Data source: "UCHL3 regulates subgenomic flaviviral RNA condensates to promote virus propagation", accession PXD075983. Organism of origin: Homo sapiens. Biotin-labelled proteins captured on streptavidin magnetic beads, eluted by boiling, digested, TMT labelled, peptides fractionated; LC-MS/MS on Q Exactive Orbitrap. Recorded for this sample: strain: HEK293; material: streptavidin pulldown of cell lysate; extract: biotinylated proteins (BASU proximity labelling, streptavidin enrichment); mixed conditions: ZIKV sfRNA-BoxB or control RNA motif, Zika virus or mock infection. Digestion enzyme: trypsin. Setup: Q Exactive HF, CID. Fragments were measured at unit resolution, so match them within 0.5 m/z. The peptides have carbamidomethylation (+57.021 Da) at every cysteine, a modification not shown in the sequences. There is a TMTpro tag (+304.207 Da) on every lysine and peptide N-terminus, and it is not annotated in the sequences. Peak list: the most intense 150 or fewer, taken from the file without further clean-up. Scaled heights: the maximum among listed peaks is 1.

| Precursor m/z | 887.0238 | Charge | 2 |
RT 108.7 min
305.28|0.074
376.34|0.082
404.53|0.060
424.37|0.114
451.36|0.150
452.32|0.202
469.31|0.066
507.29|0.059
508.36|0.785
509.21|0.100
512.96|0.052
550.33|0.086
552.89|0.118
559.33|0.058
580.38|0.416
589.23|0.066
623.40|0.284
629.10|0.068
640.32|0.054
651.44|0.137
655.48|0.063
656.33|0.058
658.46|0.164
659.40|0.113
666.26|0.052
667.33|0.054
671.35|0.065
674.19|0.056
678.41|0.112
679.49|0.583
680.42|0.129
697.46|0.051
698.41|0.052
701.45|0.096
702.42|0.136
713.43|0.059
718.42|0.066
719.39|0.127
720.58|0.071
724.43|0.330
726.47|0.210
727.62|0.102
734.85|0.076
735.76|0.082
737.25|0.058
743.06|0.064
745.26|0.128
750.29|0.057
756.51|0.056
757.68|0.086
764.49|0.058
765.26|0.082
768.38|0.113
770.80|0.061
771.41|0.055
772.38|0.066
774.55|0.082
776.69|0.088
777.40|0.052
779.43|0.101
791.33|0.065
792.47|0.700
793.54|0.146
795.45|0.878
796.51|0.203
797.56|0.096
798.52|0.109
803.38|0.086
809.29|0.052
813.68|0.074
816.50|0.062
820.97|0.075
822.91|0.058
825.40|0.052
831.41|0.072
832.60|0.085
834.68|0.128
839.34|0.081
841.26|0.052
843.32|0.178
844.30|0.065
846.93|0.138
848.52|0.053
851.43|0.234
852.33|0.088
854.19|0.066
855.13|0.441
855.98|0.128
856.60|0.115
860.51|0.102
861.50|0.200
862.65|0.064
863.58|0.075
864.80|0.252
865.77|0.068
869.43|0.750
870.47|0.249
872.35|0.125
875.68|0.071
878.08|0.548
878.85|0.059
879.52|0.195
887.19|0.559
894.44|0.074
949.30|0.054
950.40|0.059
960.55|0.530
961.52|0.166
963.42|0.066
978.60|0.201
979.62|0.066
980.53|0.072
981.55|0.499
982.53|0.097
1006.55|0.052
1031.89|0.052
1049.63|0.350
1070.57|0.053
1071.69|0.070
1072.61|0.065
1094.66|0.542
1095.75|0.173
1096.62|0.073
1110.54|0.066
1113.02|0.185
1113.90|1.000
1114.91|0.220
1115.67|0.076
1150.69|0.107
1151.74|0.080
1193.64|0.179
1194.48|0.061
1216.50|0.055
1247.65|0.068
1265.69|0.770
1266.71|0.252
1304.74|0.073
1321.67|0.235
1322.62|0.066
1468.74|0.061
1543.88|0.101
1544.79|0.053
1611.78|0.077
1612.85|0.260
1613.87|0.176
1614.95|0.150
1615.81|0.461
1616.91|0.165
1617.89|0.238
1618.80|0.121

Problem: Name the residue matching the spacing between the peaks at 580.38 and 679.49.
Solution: The gap comes to 99.11. The residue that fits is valine (V), residue mass 99.07.

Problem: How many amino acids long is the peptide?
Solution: The peptide is 11 residues long.

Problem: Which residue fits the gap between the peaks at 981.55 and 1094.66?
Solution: The distance between the peaks is 113.11, which fits the residue mass of leucine or isoleucine (L/I), 113.08.

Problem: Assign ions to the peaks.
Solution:
451.36 y1 +K
508.36 y2 +G
623.40 y3 +D
724.43 y4 +T
795.45 y5 +A
894.44 y6 +V
981.55 y7 +S
1094.66 y8 +L
1193.64 y9 +V
1321.67 y10 +Q
452.32 b1 +F
580.38 b2 +Q
679.49 b3 +V
792.47 b4 +L
879.52 b5 +S
978.60 b6 +V
1049.63 b7 +A
1150.69 b8 +T
1265.69 b9 +D
777.40 y5-H2O
774.55 b4-H2O
861.50 b5-H2O
960.55 b6-H2O
1247.65 b9-H2O
424.37 a1
651.44 a3
764.49 a4
878.08 parent-H2O++
509.21 y2 13C
680.42 b3 13C
793.54 b4 13C
796.51 y5 13C
961.52 b6-H2O 13C
979.62 b6 13C
982.53 y7 13C
1095.75 y8 13C
1151.74 b8 13C
1194.48 y9 13C
1266.71 b9 13C

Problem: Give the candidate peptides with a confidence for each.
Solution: FQVLSVATDGK (0.99)

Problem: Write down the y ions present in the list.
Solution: y1, y2, y3, y4, y5, y6, y7, y8, y9 and y10.

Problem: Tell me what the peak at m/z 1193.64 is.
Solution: For m/z 1193.64, the assignment is y9: the last 9 residues (VLSVATDGK), charge 1+.

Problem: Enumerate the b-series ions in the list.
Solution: b1, b2, b3, b4, b5, b6, b7, b8 and b9.